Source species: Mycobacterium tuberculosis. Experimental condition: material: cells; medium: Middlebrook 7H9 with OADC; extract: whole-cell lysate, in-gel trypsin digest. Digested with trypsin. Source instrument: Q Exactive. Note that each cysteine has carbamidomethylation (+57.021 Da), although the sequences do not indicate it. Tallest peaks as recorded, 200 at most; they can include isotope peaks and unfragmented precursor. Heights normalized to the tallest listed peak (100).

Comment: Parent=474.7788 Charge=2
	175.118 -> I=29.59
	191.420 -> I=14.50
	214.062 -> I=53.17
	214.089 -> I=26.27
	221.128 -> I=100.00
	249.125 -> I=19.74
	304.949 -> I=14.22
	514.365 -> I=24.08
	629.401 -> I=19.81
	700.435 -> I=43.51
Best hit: TFADLLLR (99%)
Formula: C44H73N11O12
Matched intensity: 69%
Cleavages seen: 4 of 7
Neutral mass: 947.543 Da
Fragment ions:
  221.128 a2
  700.435 y6
  175.118 y1
  514.365 y4
  629.401 y5
  249.125 b2